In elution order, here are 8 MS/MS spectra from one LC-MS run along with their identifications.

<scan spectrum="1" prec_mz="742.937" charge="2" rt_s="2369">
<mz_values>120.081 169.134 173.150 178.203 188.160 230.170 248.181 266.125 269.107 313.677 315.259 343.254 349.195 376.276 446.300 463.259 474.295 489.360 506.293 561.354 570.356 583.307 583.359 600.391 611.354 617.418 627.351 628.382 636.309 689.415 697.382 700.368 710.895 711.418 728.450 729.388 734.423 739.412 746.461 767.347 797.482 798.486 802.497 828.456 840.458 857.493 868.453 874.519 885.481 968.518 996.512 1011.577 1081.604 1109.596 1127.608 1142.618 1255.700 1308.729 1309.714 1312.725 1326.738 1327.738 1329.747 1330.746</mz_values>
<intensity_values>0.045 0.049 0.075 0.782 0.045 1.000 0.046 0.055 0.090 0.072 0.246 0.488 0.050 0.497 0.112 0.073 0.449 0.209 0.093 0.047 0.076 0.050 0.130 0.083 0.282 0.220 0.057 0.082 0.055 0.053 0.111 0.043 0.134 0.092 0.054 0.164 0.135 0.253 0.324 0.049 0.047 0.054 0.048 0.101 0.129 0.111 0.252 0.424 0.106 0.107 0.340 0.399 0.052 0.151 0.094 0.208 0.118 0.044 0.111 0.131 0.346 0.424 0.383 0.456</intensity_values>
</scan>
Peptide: [TMT6plex]-LMHQEQLK[TMT6plex]
Confidence: near certain
Peaks accounted for: 230.170 (intact tag); 266.125 (int HQ); 269.107 (int MH); 315.259 (a1); 343.254 (b1); 376.276 (y1); 446.300 (a2); 474.295 (b2); 489.360 (y2); 506.293 (y6(2+)); 583.359 (a3); 600.391 (y3-17); 611.354 (b3); 617.418 (y3); 711.418 (a4); 728.450 (y4-18); 734.423 (precursor-17(2+)); 739.412 (b4); 746.461 (y4); 840.458 (a5); 857.493 (y5-17); 868.453 (b5); 874.519 (y5); 968.518 (a6); 996.512 (b6); 1011.577 (y6); 1081.604 (a7); 1109.596 (b7); 1142.618 (y7)

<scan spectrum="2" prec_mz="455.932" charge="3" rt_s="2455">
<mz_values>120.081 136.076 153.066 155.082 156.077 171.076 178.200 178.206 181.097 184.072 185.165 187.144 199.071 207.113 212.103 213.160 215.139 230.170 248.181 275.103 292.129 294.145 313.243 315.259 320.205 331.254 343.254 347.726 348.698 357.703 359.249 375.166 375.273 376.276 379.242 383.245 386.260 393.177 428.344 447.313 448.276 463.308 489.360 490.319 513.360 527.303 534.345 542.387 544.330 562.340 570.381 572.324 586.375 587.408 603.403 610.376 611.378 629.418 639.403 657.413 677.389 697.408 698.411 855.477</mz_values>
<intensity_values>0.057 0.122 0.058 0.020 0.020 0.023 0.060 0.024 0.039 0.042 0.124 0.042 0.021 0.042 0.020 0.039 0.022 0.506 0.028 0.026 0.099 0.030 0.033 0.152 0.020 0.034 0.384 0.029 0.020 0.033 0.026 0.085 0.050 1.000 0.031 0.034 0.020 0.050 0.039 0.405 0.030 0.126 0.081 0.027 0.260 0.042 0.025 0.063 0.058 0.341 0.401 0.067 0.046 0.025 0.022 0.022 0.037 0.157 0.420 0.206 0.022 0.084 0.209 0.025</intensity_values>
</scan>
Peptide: [TMT6plex]-IIGGSM[Oxidation]DAK[TMT6plex]
Confidence: near certain
Peaks accounted for: 230.170 (intact tag); 315.259 (a1); 343.254 (b1); 359.249 (y1-17); 376.276 (y1); 428.344 (a2); 447.313 (y2); 513.360 (b3); 542.387 (a4); 544.330 (y3-18); 562.340 (y3); 570.381 (b4); 629.418 (a5); 639.403 (b5-18); 657.413 (b5); 855.477 (b7-64)

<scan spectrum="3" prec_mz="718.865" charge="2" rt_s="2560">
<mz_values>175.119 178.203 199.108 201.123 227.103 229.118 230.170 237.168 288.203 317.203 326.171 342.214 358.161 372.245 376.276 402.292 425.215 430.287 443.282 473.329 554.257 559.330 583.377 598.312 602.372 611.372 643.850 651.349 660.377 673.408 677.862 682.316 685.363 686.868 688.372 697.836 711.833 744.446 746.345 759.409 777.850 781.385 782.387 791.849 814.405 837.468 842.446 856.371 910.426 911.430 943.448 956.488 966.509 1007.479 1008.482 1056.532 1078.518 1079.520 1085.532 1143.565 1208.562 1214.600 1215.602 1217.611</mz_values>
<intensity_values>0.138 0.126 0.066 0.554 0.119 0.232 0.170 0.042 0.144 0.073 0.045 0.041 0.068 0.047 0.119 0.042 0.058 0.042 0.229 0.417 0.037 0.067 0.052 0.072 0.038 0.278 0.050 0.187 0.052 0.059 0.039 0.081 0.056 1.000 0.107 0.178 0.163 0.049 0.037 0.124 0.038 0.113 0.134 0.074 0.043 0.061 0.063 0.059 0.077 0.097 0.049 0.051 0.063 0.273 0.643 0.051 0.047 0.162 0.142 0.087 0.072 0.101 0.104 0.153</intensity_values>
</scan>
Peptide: [TMT6plex]-SIEEAM[Oxidation]NEIR
Confidence: very likely
Peaks accounted for: 175.119 (y1); 230.170 (intact tag); 288.203 (y2); 317.203 (b1); 402.292 (a2); 430.287 (b2); 559.330 (b3); 660.377 (a4); 685.363 (y6-64); 686.868 (precursor-64(2+)); 688.372 (b4); 759.409 (b5); 814.405 (y7-64); 842.446 (b6-64); 943.448 (y8-64); 956.488 (b7-64); 1056.532 (y9-64); 1085.532 (b8-64)

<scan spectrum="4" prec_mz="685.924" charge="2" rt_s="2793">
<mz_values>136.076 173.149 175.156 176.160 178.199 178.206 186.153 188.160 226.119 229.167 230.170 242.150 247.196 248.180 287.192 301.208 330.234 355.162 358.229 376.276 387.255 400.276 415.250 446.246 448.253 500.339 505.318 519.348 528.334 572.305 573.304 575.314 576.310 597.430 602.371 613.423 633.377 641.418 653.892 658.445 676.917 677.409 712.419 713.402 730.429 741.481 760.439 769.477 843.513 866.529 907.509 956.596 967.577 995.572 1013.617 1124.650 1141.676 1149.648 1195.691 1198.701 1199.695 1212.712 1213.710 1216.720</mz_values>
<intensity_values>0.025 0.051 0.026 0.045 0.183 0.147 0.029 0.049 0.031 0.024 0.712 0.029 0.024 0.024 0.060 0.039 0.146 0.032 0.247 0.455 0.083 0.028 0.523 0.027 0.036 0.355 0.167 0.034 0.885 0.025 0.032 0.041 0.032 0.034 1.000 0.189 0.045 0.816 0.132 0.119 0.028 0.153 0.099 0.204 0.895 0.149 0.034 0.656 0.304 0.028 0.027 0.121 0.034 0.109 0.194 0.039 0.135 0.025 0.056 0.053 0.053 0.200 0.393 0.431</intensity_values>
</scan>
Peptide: [TMT6plex]-QGLLQPEK[TMT6plex]
Confidence: very likely
Peaks accounted for: 226.119 (int QP); 230.170 (intact tag); 242.150 (int LQ); 330.234 (a1); 355.162 (int QPE); 358.229 (b1); 376.276 (y1); 387.255 (a2); 415.250 (b2); 500.339 (a3); 505.318 (y2); 528.334 (b3); 602.371 (y3); 613.423 (a4); 641.418 (b4); 676.917 (precursor-18(2+)); 677.409 (precursor-17(2+)); 712.419 (y4-18); 713.402 (y4-17); 730.429 (y4); 741.481 (a5); 769.477 (b5); 843.513 (y5); 866.529 (b6); 956.596 (y6); 967.577 (a7); 995.572 (b7); 1013.617 (y7)

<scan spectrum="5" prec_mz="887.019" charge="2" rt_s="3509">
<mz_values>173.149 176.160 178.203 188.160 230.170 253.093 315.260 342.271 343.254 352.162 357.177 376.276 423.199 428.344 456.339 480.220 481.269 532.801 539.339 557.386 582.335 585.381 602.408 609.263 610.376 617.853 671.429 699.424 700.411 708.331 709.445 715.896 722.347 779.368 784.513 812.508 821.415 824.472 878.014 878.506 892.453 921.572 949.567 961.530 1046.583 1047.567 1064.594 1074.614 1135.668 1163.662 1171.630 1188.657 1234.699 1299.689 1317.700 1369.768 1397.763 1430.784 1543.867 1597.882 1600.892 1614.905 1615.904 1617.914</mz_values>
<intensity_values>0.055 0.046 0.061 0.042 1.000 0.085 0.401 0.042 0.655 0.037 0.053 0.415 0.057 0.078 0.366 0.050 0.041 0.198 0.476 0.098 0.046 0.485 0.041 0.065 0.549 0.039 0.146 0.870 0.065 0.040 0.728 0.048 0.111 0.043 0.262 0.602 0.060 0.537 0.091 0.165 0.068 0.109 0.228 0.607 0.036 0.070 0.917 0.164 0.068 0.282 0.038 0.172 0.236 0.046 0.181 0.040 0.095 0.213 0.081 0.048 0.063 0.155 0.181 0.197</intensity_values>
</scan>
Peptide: [TMT6plex]-IIENLHDVAYK[TMT6plex]
Confidence: near certain
Peaks accounted for: 230.170 (intact tag); 253.093 (int HD); 315.260 (a1); 343.254 (b1); 352.162 (int HDV); 357.177 (int IEN); 376.276 (y1); 423.199 (int HDVA); 428.344 (a2); 456.339 (b2); 480.220 (int NLHD); 481.269 (y6(2+)); 532.801 (b7(2+)); 539.339 (y2); 557.386 (a3); 582.335 (b8(2+)); 585.381 (b3); 610.376 (y3); 617.853 (b9(2+)); 671.429 (a4); 699.424 (b4); 709.445 (y4); 715.896 (y10(2+)); 784.513 (a5); 812.508 (b5); 824.472 (y5); 878.014 (precursor-18(2+)); 878.506 (precursor-17(2+)); 921.572 (a6); 949.567 (b6); 961.530 (y6); 1046.583 (b7-18); 1047.567 (b7-17); 1064.594 (b7); 1074.614 (y7); 1135.668 (a8); 1163.662 (b8); 1171.630 (y8-17); 1188.657 (y8); 1234.699 (b9); 1299.689 (y9-18); 1317.700 (y9); 1369.768 (a10); 1397.763 (b10); 1430.784 (y10)

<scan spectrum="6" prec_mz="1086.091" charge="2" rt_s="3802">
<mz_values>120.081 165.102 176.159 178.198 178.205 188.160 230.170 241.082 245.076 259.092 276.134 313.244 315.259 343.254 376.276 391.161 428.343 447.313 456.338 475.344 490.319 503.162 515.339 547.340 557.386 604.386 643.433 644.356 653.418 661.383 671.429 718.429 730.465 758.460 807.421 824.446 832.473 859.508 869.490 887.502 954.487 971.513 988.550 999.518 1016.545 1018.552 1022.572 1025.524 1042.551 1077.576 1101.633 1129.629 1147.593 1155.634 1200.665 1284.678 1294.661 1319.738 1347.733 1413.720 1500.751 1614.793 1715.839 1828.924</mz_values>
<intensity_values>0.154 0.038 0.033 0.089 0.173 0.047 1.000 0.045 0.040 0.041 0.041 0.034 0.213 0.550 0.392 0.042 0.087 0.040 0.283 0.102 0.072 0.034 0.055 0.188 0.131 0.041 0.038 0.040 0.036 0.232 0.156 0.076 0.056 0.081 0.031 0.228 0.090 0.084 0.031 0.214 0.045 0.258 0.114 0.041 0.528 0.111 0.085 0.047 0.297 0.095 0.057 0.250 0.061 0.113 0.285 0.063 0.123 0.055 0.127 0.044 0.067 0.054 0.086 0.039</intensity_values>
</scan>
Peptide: [TMT6plex]-LITNSEEIAFYNGNK[TMT6plex]
Confidence: near certain
Peaks accounted for: 120.081 (F immonium); 230.170 (intact tag); 241.082 (int EE-18); 259.092 (int EE); 315.259 (a1); 343.254 (b1); 376.276 (y1); 428.343 (a2); 456.338 (b2); 490.319 (y2); 547.340 (y3); 557.386 (b3); 643.433 (a4); 644.356 (y4-17); 653.418 (b4-18); 661.383 (y4); 671.429 (b4); 730.465 (a5); 758.460 (b5); 807.421 (y5-17); 824.446 (y5); 859.508 (a6); 869.490 (b6-18); 887.502 (b6); 954.487 (y6-17); 971.513 (y6); 988.550 (a7); 999.518 (b7-17); 1016.545 (b7); 1025.524 (y7-17); 1042.551 (y7); 1077.576 (precursor-17(2+)); 1101.633 (a8); 1129.629 (b8); 1155.634 (y8); 1200.665 (b9); 1284.678 (y9); 1319.738 (a10); 1347.733 (b10); 1413.720 (y10); 1500.751 (y11); 1614.793 (y12); 1715.839 (y13); 1828.924 (y14)

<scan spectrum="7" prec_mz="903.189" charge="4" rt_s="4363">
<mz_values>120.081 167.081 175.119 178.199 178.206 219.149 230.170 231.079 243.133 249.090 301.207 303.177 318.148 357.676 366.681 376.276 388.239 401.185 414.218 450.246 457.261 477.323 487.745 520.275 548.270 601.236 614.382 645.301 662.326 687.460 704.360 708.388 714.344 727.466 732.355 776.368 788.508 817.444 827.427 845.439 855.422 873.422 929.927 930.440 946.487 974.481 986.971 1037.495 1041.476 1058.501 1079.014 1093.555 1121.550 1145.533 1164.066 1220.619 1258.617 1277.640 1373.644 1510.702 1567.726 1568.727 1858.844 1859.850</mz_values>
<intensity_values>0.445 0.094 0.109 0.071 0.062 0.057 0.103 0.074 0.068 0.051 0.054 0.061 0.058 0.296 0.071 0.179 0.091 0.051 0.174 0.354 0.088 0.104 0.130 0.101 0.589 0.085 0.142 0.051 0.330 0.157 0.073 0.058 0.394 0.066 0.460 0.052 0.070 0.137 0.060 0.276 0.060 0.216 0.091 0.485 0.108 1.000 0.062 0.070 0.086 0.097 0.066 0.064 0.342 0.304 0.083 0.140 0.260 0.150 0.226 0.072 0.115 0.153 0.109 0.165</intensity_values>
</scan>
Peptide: [TMT6plex]-ASC[Carbamidomethyl]PSLEFVGLM[Oxidation]TIGSFGHDLSQGPNPDFQR
Confidence: near certain
Peaks accounted for: 120.081 (F immonium); 175.119 (y1); 230.170 (intact tag); 231.079 (int M[Oxidation]T-18); 243.133 (int LE); 249.090 (int M[Oxidation]T); 301.207 (b1); 303.177 (y2); 318.148 (int GLM[Oxidation]); 388.239 (b2); 450.246 (y3); 520.275 (a3); 548.270 (b3); 645.301 (y5-17); 662.326 (y5); 704.360 (a5); 714.344 (b5-18); 732.355 (b5); 776.368 (y6); 817.444 (a6); 827.427 (b6-18); 845.439 (b6); 873.422 (y7); 929.927 (y17(2+)); 930.440 (y8); 946.487 (a7); 974.481 (b7); 1041.476 (y9-17); 1058.501 (y9); 1093.555 (a8); 1121.550 (b8); 1145.533 (y10); 1220.619 (b9); 1258.617 (y11); 1277.640 (b10); 1373.644 (y12); 1510.702 (y13); 1567.726 (y14); 1568.727 (y14 13C); 1858.844 (y17); 1859.850 (y17 13C)

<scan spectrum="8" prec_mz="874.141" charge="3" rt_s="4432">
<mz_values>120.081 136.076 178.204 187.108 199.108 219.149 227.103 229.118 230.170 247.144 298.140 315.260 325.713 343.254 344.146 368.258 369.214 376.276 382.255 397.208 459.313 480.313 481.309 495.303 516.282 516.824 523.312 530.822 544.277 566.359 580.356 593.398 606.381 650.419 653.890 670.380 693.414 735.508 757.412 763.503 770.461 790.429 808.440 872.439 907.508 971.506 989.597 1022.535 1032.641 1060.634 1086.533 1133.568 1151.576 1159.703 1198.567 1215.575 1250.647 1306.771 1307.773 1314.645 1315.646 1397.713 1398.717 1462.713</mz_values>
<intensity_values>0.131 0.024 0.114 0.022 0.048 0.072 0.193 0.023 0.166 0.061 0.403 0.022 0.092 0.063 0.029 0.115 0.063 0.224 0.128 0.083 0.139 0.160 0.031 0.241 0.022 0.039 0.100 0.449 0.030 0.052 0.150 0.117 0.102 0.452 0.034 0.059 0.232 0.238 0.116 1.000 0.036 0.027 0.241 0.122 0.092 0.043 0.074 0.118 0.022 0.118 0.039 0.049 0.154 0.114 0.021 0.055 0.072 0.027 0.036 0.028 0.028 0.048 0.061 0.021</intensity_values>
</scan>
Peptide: [TMT6plex]-LHLGIPEAVFVEDVDSFM[Oxidation]K[TMT6plex]
Confidence: near certain
Peaks accounted for: 120.081 (F immonium); 199.108 (int PE-28); 219.149 (int VF-28); 227.103 (int PE); 229.118 (int VE); 230.170 (intact tag); 247.144 (int VF); 298.140 (int PEA); 315.260 (a1); 325.713 (b4(2+)); 343.254 (b1); 344.146 (int VED); 376.276 (y1); 382.255 (b5(2+)); 397.208 (int GIPE); 459.313 (y2-64); 480.313 (b2); 495.303 (b7(2+)); 523.312 (y2); 530.822 (b8(2+)); 544.277 (int PEAVF); 580.356 (b9(2+)); 593.398 (b3); 606.381 (y3-64); 650.419 (b4); 653.890 (b10(2+)); 670.380 (y3); 693.414 (y4-64); 735.508 (a5); 757.412 (y4); 763.503 (b5); 808.440 (y5-64); 872.439 (y5); 907.508 (y6-64); 971.506 (y6); 989.597 (b7); 1022.535 (y7-64); 1032.641 (a8); 1060.634 (b8); 1086.533 (y7); 1151.576 (y8-64); 1159.703 (b9); 1215.575 (y8); 1250.647 (y9-64); 1306.771 (b10); 1307.773 (b10 13C); 1314.645 (y9); 1315.646 (y9 13C); 1397.713 (y10-64); 1398.717 (y10-64 13C)

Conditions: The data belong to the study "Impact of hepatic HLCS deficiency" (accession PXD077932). The sample analysed here came from Mus musculus. The sample: run type: fraction series; material: liver; genotype: Hlcs floxed; time: 24 h fasted; tmt mix: eGFP-injected control and iCre-injected Hlcs liver knockout; fraction: 7. The protein sample was treated with trypsin for digestion. Fragmentation: HCD; instrument: Orbitrap Fusion Lumos.